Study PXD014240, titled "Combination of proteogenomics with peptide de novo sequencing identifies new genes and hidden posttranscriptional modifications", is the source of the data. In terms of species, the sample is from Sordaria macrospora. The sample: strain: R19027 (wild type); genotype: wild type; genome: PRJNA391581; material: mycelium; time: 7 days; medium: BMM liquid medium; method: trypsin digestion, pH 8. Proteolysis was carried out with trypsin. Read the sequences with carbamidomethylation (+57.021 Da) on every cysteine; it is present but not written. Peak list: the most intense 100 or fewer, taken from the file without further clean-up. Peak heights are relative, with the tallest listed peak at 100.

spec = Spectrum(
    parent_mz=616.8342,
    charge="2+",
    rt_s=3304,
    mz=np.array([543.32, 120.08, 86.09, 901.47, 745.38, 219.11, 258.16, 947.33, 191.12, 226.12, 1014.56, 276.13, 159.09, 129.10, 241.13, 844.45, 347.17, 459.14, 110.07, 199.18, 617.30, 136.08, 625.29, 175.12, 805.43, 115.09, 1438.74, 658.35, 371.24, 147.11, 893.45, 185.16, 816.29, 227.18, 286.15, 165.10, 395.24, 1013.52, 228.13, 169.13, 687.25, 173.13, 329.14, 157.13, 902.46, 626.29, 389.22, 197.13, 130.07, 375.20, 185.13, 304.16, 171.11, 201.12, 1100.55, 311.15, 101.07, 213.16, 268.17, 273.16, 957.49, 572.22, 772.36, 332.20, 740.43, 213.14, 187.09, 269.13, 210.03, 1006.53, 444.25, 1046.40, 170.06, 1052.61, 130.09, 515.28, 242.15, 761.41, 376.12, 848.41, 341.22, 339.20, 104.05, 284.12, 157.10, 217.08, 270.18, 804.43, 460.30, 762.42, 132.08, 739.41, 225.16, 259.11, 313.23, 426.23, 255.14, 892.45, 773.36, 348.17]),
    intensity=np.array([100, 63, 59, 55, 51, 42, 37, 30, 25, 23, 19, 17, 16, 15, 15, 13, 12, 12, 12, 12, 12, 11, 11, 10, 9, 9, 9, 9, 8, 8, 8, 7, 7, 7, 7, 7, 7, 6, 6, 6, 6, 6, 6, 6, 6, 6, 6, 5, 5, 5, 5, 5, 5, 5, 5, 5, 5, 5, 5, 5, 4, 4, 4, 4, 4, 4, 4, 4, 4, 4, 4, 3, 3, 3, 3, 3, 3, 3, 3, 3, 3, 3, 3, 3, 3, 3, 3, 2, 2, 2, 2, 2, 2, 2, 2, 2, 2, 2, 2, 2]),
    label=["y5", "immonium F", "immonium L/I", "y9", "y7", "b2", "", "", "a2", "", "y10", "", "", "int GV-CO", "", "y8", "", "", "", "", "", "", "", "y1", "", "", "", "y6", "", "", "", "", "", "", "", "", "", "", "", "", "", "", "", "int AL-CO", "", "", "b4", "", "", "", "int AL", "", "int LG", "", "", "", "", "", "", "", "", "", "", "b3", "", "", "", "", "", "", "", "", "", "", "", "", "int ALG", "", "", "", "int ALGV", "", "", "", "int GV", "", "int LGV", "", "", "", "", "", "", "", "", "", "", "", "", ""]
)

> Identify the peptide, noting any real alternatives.
  FALGVSN(deam)PSALR (very strong)

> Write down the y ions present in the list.
y1, y5, y6, y7, y8, y9 and y10.

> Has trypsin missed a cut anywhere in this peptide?
Zero.

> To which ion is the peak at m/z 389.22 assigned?
That's b4 at m/z 389.22, in other words the first 4 residues (FALG), charge 1+.

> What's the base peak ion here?
What appears at m/z 543.32 is y5, namely the last 5 residues (PSALR), charge 1+.